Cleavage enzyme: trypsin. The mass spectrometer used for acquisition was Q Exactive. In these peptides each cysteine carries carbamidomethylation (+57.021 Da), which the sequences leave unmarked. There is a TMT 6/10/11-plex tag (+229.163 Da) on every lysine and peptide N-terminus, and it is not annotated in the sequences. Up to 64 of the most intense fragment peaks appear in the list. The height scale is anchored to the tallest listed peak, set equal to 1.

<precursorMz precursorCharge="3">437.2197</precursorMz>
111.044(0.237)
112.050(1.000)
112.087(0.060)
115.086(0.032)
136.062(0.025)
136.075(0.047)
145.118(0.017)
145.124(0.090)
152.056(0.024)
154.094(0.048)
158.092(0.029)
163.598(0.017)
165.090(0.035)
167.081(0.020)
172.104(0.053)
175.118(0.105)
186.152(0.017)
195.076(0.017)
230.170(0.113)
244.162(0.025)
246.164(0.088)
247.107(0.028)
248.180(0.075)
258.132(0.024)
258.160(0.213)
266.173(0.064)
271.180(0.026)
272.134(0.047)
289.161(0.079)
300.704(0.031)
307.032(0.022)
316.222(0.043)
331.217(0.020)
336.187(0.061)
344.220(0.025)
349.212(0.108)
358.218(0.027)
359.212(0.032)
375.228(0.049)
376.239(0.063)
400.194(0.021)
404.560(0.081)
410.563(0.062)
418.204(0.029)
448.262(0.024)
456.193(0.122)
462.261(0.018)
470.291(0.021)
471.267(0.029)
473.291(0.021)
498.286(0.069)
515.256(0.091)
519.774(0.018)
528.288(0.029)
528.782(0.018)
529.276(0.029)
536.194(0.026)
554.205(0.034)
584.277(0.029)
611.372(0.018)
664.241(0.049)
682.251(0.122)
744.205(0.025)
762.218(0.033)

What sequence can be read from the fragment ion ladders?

The 3+ precursor ion, m/z 437.2197, has neutral mass 1308.637 Da.

y series, read from the C-terminus, starting from water plus a proton (19.018):
y1 175.118: +156.100 = R
y2 289.161: +114.043 = N
y3 418.204: +129.043 = E
y4 515.256: +97.052 = P
y5 682.251: +166.995 = S(+79.97)
Intact peptide (MH+) less the final y ion: 627.39 = unidentified residues

These steps get as far as (627.39 Da)S[Phospho]PENR, leaving the gaps open.

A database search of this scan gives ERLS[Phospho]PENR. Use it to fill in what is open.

- [TMT6plex]-ERL: calculated 627.391, observed 627.39
Peptide mass: 1308.639 Da (calculated).

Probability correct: 0.99
Assignments: 112.09 -> imm. R-NH3, 158.09 -> y1-NH3+, 175.12 -> y1+, 230.17 -> intact tag, 258.13 -> y4++, 258.16 -> b2++, 272.13 -> y2-NH3+, 289.16 -> y2+, 331.22 -> a1+, 349.21 -> b4-H3PO4++, 359.21 -> b1+, 400.19 -> y3-H2O+, 404.56 -> parent-H3PO4+++, 418.20 -> y3+, 462.26 -> b6-H3PO4++, 498.29 -> b2-NH3+, 515.26 -> y4+, 584.28 -> y5-H3PO4+, 611.37 -> b3-NH3+, 664.24 -> y5-H2O+, 682.25 -> y5+